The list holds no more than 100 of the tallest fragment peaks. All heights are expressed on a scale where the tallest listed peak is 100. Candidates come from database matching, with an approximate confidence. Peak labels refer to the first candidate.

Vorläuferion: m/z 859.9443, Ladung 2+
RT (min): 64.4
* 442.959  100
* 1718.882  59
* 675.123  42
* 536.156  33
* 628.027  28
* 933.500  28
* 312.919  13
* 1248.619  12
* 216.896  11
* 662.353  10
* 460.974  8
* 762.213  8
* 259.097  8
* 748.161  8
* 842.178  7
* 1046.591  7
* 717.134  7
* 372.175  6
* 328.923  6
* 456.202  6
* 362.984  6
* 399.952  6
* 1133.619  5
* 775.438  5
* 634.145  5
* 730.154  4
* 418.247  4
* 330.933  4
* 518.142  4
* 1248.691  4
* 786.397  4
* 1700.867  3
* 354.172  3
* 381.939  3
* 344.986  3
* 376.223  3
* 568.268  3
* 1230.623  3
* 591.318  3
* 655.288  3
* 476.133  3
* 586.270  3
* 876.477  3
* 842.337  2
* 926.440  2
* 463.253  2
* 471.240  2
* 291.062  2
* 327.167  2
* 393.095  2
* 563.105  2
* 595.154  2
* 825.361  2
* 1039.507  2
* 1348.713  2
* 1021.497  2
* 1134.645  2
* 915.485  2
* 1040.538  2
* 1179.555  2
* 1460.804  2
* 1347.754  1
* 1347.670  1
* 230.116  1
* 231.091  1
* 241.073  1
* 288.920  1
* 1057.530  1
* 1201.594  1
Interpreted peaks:
376.223 y4
463.253 y5
591.318 y6
662.353 y7
775.438 y8
876.477 y9
933.500 y10
1046.591 y11
1133.619 y12
1248.619 y13
1460.804 y15
259.097 b2
372.175 b3
471.240 b4
586.270 b5
786.397 b7
1057.530 b10
915.485 y10-H2O
1230.623 y13-H2O
354.172 b3-H2O
568.268 b5-H2O
655.288 b6-H2O
926.440 b9-H2O
1718.882 p
230.116 internal GTA
Potential peptides:
  EELVDSLGTIAQSGTAK, probability 99%
Monoisotopic mass: 1717.8734 Da | Bond coverage: 12 of 16 | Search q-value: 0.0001

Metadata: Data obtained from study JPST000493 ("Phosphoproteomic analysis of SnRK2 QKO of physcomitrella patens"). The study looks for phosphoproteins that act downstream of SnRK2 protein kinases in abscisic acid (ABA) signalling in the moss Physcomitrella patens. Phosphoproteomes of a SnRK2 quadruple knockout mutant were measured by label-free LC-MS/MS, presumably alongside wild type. Phosphopeptide analysis by LC-MS/MS on a TripleTOF 5600; identification with Mascot and label-free quantification with Skyline. Digestion was done with trypsin. Instrument used: TripleTOF 5600.